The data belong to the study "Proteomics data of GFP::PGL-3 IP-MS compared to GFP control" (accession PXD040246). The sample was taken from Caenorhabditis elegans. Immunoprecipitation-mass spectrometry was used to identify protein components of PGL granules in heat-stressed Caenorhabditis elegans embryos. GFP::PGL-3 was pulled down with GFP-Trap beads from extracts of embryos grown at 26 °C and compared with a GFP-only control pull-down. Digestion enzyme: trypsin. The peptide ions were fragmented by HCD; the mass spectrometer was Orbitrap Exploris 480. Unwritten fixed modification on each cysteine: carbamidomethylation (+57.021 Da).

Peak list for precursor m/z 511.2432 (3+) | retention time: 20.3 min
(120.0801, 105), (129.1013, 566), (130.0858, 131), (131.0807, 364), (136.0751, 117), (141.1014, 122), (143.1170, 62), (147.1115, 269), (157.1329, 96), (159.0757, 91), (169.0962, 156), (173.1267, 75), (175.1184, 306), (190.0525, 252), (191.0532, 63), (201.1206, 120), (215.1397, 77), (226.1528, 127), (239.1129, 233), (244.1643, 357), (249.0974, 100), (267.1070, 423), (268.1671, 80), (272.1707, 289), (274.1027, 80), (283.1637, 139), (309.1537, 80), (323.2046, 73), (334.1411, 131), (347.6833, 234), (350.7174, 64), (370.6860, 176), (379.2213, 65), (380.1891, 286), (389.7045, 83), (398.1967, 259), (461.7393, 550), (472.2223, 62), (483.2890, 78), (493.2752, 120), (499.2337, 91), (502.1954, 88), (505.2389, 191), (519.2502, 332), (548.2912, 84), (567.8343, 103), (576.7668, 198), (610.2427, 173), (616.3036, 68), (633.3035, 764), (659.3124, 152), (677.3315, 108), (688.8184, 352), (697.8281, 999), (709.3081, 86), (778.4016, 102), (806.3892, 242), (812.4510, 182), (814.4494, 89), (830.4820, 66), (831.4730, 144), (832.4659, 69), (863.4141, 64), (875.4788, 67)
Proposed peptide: HEIDDVEEAYRR, 0.99
Chemical formula: C64H98N20O24
Calculated mass: 1530.7063 Da
Mass error: +1.0 ppm
Share of listed intensity explained: 50%
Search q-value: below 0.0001
Taxon: Caenorhabditis elegans
Neutral mass: 1530.708 Da
Peak identities:
175.1184,y1
283.1637,y4++
347.6833,y5++
461.7393,y7++
519.2502,y8++
576.7668,y9++
633.3035,y10++
697.8281,y11++
267.1070,b2
380.1891,b3
610.2427,b5
709.3081,b6
548.2912,y4-NH3
677.3315,y5-NH3
806.3892,y6-NH3
688.8184,y11-H2O++
249.0974,b2-H2O
239.1129,a2
505.2389,prec-H2O+++
136.0751,Imm-Y